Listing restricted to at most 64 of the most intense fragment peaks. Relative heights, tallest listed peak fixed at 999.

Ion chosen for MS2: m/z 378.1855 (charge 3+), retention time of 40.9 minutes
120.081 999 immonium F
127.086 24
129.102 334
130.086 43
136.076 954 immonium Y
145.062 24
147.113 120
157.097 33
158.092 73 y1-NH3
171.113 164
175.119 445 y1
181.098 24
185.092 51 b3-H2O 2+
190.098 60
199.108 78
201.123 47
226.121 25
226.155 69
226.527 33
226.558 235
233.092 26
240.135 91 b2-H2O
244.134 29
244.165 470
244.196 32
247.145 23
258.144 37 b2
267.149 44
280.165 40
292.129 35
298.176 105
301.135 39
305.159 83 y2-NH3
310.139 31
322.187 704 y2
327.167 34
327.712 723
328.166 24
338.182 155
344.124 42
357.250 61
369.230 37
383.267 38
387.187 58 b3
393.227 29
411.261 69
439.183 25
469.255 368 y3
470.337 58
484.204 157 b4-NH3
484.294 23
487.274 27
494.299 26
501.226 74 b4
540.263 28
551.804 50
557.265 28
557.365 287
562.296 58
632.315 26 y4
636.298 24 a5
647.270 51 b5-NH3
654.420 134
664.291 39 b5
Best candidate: KEENYFFR, probability 99%
Elemental formula: C53H73N13O15 | Monoisotopic mass: 1131.5349 Da | Share of listed intensity explained: 51% | Source protein: Methionine--tRNA ligase (metG, A0ABX5QQR1) | Residues: 159-166 | Cleavage: one end was not made by the enzyme

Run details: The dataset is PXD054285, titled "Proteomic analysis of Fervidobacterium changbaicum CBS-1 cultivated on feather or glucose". This sample is of Fervidobacterium changbaicum origin. Protein digestion was performed with trypsin. Instrument = Orbitrap Exploris 480.